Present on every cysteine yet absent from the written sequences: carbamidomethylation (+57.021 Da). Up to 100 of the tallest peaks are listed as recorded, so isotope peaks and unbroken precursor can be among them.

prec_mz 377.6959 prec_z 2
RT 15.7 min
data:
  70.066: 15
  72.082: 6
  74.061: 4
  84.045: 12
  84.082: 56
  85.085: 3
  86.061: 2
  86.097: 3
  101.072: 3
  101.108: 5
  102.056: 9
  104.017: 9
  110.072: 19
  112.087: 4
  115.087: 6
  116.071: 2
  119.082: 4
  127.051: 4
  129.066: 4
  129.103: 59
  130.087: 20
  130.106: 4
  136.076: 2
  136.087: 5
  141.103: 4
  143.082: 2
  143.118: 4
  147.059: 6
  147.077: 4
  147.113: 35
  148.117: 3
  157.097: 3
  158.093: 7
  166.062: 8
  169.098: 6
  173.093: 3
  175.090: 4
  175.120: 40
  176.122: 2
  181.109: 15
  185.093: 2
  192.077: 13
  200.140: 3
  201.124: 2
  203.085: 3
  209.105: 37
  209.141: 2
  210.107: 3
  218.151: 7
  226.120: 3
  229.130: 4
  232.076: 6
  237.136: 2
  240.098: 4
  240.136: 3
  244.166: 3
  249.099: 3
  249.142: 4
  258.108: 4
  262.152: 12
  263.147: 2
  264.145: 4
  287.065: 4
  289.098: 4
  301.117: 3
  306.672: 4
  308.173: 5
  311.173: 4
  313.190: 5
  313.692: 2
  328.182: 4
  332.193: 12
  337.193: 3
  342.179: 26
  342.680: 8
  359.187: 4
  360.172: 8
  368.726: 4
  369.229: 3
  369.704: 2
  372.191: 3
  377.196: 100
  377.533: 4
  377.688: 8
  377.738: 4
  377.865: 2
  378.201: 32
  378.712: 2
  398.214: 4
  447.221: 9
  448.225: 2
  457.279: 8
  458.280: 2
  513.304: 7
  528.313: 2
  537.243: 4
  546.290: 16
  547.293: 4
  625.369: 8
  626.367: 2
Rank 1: AHVDGGAK
Certainty: 99%
Elemental formula: C31H51N11O11; Share of listed intensity explained: 42%; Source protein: Glyceraldehyde 3-phosphate dehydrogenase alternative name: imm downregulated 12 (GAP, D7FMT2); Residues: 83-90; Observed mass: 753.377 Da; Order not fixed by the main ion series: none
Fragment matches:
129.103: y1-H2O
84.082: K-NH3 immonium
209.105: b2
147.113: y1
342.179: y7(2+)
130.087: y1-NH3
110.072: H immonium
546.290: y6
181.109: a2
332.193: y4
447.221: y5
342.680: y7(2+) M+1
218.151: y2
72.082: V immonium
101.108: K immonium
308.173: b3
130.106: y1-H2O M+1
547.293: y6 M+1
537.243: b6
301.117: internal DGGA
148.117: y1 M+1
200.140: y2-H2O
210.107: b2 M+1
85.085: K-NH3 immonium M+1
201.124: y2-NH3
448.225: y5 M+1

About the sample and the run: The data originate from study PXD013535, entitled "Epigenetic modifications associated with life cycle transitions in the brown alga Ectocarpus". Origin (species): Ectocarpus siliculosus. Recorded for this sample: strain: Ec32; material: histones from isolated nuclei; extract: acid-extracted histones, SDS-PAGE gel band, protease digest. The peptides result from digestion with trypsin. Precursors were fragmented using HCD; instrument: Q Exactive HF-X.